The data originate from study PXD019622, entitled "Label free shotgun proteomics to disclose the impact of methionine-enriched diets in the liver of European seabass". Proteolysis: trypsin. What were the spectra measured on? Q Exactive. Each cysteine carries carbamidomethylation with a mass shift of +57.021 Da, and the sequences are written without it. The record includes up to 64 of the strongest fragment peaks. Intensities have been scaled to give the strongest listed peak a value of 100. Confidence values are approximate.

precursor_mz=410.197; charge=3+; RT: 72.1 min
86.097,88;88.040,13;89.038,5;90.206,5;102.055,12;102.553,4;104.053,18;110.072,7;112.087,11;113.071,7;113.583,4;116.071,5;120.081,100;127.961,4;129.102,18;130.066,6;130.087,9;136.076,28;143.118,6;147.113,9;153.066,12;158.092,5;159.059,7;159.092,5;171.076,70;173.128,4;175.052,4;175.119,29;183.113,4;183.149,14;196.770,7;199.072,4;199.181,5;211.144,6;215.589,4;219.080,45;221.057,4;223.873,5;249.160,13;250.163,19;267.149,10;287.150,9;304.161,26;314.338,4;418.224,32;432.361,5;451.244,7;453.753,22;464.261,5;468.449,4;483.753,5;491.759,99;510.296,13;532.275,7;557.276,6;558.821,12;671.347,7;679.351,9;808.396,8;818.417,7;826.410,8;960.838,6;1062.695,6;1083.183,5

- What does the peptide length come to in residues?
  Peptide length = 9 residues.

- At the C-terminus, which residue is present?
  R (arginine).

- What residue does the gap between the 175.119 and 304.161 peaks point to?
  The spacing of 129.042 matches glutamate (E), whose residue mass is 129.043.

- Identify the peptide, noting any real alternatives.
  DMFFRVEER
Estimated probability: 0.99
Next best: none

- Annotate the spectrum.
  88.040 -> a(1); 102.055 -> Imm-E; 104.053 -> Imm-M; 112.087 -> Imm-R-NH3; 120.081 -> Imm-F; 158.092 -> y(1)-NH3; 175.119 -> y(1); 219.080 -> a(2); 304.161 -> y(2); 418.224 -> y(6)²⁺; 451.244 -> FFR internal; 491.759 -> y(7)²⁺; 532.275 -> y(4); 557.276 -> y(8)²⁺; 671.347 -> y(5)-NH3; 818.417 -> y(6)-NH3

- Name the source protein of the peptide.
  Hypoxia up-regulated protein 1 (hyou1, A0A8C4DSY5), residues 789 to 797.

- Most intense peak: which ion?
  m/z 120.081: Imm-F, the immonium ion of phenylalanine.

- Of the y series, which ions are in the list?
  y1, y2, y4, y6, y7 and y8.